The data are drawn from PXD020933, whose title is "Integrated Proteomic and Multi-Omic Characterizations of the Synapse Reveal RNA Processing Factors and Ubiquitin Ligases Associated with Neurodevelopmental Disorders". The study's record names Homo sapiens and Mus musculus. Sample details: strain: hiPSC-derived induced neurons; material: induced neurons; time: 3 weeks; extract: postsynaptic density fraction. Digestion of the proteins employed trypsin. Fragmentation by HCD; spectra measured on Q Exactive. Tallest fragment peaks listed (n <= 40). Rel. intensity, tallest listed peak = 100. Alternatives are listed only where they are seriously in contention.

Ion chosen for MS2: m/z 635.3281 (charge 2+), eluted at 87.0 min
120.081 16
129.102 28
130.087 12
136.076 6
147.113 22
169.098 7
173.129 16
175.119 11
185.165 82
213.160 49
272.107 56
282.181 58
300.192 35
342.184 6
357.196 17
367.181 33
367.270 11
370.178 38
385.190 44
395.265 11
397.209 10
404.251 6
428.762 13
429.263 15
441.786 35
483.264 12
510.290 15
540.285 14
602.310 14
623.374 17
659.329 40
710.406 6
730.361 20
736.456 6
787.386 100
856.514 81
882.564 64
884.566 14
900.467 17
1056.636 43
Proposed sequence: C[+39.9949]LIIGAGPC[+57.0215]GLR
Confidence in the match: 70%
Other contenders: nothing close
What each peak is:
120.081 16 none
129.102 28 none
130.087 12 none
136.076 6 none
147.113 22 none
169.098 7 none
173.129 16 none
175.119 11 y1
185.165 82 none
213.160 49 none
272.107 56 none
282.181 58 none
300.192 35 none
342.184 6 a3
357.196 17 none
367.181 33 none
367.270 11 none
370.178 38 b3
385.190 44 none
395.265 11 none
397.209 10 none
404.251 6 none
428.762 13 none
429.263 15 none
441.786 35 none
483.264 12 b4
510.290 15 none
540.285 14 b5
602.310 14 y5
623.374 17 none
659.329 40 y6
710.406 6 none
730.361 20 y7
736.456 6 none
787.386 100 y8
856.514 81 none
882.564 64 none
884.566 14 none
900.467 17 y9
1056.636 43 none